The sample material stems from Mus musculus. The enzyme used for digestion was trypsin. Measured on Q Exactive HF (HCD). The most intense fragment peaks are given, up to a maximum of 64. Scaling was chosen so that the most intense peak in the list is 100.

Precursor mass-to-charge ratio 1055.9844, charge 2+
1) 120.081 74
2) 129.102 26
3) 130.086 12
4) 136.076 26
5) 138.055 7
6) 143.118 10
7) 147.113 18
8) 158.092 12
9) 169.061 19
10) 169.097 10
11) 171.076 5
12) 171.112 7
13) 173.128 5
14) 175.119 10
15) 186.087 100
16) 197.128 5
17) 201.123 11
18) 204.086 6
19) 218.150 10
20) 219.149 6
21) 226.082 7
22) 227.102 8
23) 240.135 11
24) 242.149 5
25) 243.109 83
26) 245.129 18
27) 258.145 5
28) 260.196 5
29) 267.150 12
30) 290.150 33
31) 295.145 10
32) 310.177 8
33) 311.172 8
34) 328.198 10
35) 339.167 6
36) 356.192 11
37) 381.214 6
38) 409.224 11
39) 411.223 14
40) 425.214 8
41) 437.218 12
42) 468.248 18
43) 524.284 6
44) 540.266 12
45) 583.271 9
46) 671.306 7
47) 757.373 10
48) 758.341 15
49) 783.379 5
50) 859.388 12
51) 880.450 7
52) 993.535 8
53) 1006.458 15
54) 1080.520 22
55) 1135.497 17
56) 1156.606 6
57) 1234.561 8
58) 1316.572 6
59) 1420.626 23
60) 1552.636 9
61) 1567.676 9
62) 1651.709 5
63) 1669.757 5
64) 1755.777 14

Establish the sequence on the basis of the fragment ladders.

Since the precursor at m/z 1055.9844 has charge 2+, its neutral mass is 2109.954 Da.

y fragments, read from the C-terminus, starting with one water and one proton (19.018):
y1 147.113: +128.095 = K
y2 310.177: +163.064 = Y
y3 411.223: +101.046 = T
y4 540.266: +129.043 = E
y5 671.306: +131.040 = M
y6 758.341: +87.035 = S
y7 859.388: +101.047 = T
y8 1006.458: +147.070 = F
y9 1135.497: +129.039 = E
y10 1234.561: +99.064 = V
y? 1420.626: +186.065 = a gap that may be W, or A + D, or E + G (this step gives no order)
y? 1755.777: +335.151 = a gap (residues unknown)
Difference between MH+ and the last y ion: 355.18 = a gap (residues unknown)

The b ladder begins at 1.007 (a proton) and is read from the N-terminus:
b2 186.087: +185.080 = a gap that may be A + N, or G + Q (this step gives no order)
b3 243.109: +57.022 = G
b4 356.192: +113.083 = L/I

Reading, N- to C-terminus: {185.080}GL{335.151}{186.065}VEFTSMETYK (unresolved stretches are given as masses). Any L could be I.

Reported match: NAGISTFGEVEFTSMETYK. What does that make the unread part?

185.080 Da is NA, whose residues add up to 185.080.
335.151 Da is STF, whose residues add up to 335.148.
186.065 Da is GE, whose residues add up to 186.064.
The peptide's calculated mass is 2109.956 Da.

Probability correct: 0.99
Peak assignments: {"b2": 186.09, "b3": 243.11, "immonium F": 120.08, "y1-H2O": 129.10, "immonium Y": 136.08, "y12": 1420.63, "b2-NH3": 169.06, "y1": 147.11, "y9": 1135.50, "y6": 758.34, "y8": 1006.46, "y15": 1755.78, "y3": 411.22, "a2": 158.09, "y7": 859.39, "y1-NH3": 130.09, "y4": 540.27, "IS internal": 201.12, "b4": 356.19, "GIS-H2O internal": 240.14, "GI-CO internal": 143.12, "a4": 328.20, "b5-H2O": 425.21, "y10": 1234.56, "y2": 310.18, "b3-NH3": 226.08, "GI internal": 171.11, "y5": 671.31, "b4-NH3": 339.17, "GIS internal": 258.15, "y14-NH3": 1651.71, "AGI internal": 242.15, "IS-CO internal": 173.13}